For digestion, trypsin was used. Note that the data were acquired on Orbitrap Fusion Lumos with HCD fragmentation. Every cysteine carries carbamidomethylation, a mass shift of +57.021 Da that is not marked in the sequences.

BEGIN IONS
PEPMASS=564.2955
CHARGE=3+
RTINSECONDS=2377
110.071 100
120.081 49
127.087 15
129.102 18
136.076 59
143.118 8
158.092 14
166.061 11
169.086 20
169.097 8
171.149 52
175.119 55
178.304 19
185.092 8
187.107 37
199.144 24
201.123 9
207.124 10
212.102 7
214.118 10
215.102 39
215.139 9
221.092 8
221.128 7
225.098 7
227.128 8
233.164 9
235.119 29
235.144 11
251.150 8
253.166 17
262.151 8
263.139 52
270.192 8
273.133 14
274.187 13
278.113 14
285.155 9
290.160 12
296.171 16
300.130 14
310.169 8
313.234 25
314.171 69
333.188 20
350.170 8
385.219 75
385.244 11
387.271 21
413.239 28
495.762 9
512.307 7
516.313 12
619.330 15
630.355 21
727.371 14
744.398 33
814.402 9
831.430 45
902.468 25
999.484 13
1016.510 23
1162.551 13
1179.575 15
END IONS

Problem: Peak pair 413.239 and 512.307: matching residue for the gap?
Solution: The match is valine (V): gap 99.068, residue mass 99.068.

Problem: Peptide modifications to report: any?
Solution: No, none to report.

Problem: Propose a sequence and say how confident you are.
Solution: VVDVVYNASNNELVR (prob. 0.99)

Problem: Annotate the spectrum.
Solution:
| m/z | ion |
|---|---|
| 136.08 | imm Y |
| 158.09 | y1-NH3 |
| 171.15 | a2 |
| 175.12 | y1 |
| 187.11 | int(VD-CO) |
| 199.14 | b2 |
| 215.10 | int(VD) |
| 235.14 | int(VY-CO) |
| 263.14 | int(VY) |
| 274.19 | y2 |
| 278.11 | int(YN) |
| 314.17 | b3 |
| 385.24 | a4 |
| 387.27 | y3 |
| 413.24 | b4 |
| 512.31 | b5 |
| 516.31 | y4 |
| 630.36 | y5 |
| 727.37 | y6-NH3 |
| 744.40 | y6 |
| 814.40 | y7-NH3 |
| 831.43 | y7 |
| 902.47 | y8 |
| 999.48 | y9-NH3 |
| 1016.51 | y9 |
| 1162.55 | y10-NH3 |
| 1179.58 | y10 |

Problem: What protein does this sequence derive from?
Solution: 40S ribosomal protein S8 (O3P69_006801, A0AAW0U380), residues 78 to 92.

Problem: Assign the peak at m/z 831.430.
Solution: The ion y7 accounts for m/z 831.430: the last 7 residues (SNNELVR), charge 1+.

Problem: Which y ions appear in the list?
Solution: y1, y2, y3, y4, y5, y6, y7, y8, y9 and y10.